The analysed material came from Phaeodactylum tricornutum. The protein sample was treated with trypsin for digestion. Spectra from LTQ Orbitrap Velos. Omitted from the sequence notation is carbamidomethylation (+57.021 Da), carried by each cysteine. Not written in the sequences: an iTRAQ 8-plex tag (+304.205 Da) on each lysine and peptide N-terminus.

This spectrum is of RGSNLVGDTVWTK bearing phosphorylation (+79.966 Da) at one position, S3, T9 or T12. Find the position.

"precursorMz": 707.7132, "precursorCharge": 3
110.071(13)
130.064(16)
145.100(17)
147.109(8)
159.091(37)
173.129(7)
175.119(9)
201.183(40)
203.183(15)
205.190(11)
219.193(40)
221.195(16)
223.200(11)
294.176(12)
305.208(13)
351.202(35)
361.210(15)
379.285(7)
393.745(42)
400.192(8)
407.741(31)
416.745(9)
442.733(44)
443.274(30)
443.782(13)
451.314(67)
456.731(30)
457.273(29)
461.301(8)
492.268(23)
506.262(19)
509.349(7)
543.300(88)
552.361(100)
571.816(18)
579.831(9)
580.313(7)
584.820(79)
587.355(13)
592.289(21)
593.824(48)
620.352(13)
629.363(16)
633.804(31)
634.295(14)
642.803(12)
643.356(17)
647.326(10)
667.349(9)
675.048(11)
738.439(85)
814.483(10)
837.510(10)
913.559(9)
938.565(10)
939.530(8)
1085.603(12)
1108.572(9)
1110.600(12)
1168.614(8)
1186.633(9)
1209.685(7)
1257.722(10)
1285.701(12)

Checked against b5 2+ at 456.731, b6 2+ at 506.262 and b8 2+ at 592.289: S3 fits, no fit for T9. S3 fits b5 2+ at 456.731, y2 at 552.361 and y3 at 738.439; the alternative, T12, fails to. So it is S3: RGS(ph)NLVGDTVWTK.

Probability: 99%
Marked peaks: 159.091 = immonium W, 294.176 = b3-H3PO4 2+, 305.208 = cleaved tag, 351.202 = b4-H3PO4 2+, 361.210 = y3-NH3 2+, 400.192 = b4 2+, 407.741 = b5-H3PO4 2+, 451.314 = y1, 456.731 = b5 2+, 457.273 = b6-H3PO4 2+, 506.262 = b6 2+, 543.300 = b8-H3PO4 2+, 552.361 = y2, 587.355 = b3-H3PO4, 592.289 = b8 2+, 593.824 = b9-H3PO4 2+, 633.804 = b9-H2O 2+, 634.295 = b9-NH3 2+, 642.803 = b9 2+, 643.356 = b10-H3PO4 2+, 675.048 = prec-H3PO4 3+, 738.439 = y3, 814.483 = b5-H3PO4, 837.510 = y4, 913.559 = b6-H3PO4, 938.565 = y5, 1085.603 = b8-H3PO4, 1110.600 = y7, 1186.633 = b9-H3PO4, 1209.685 = y8, 1285.701 = b10-H3PO4